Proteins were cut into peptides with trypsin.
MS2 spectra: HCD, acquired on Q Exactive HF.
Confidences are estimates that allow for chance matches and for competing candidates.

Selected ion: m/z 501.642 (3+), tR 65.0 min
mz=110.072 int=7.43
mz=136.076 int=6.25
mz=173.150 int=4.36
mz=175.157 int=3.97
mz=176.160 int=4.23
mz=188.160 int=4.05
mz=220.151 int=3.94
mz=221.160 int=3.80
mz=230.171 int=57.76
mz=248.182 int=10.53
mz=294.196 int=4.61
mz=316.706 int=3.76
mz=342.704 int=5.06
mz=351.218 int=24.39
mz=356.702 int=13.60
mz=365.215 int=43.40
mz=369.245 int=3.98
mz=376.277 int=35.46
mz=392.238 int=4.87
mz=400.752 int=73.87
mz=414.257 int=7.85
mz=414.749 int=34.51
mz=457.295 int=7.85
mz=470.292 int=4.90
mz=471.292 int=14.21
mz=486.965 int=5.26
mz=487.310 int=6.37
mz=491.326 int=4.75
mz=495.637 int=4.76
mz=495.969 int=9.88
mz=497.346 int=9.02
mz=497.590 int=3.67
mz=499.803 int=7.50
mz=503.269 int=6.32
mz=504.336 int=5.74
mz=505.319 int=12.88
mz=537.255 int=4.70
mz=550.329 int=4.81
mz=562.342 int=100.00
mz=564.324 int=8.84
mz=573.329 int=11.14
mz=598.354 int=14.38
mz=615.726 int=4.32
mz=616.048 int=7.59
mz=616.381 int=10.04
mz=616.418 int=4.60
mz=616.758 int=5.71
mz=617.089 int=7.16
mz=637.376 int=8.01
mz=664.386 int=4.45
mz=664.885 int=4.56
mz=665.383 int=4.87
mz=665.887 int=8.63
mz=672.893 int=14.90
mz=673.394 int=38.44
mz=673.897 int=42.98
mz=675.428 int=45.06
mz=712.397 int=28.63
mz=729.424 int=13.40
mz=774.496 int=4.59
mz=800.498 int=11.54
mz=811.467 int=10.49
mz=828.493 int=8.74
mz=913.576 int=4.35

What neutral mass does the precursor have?
1501.904 Da [(m/z − 1.00728) × 3].

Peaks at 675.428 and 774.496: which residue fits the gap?
Gap 99.068: valine (V), residue mass 99.068.

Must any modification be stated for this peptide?
Yes, this peptide carries a TMT 6/10/11-plex tag on the N-terminus and a TMT 6/10/11-plex tag on K9.

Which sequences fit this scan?
(tmt)-RTQNVLGEK(tmt)
How sure: confident

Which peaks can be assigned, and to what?
230.171 = cleaved tag; 356.702 = b4-17^2; 365.215 = b4^2; 376.277 = y1; 414.749 = b5^2; 470.292 = b2-17; 471.292 = b6^2; 487.310 = y2-18; 495.637 = p-18^3; 495.969 = p-17^3; 499.803 = b7^2; 505.319 = y2; 562.342 = y3; 564.324 = b8^2; 598.354 = b3-17; 675.428 = y4; 712.397 = b4-17; 729.424 = b4; 774.496 = y5; 800.498 = a5; 811.467 = b5-17; 828.493 = b5

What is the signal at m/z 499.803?
The ion b7^2 accounts for m/z 499.803: the first 7 residues (RTQNVLG), charge 2+.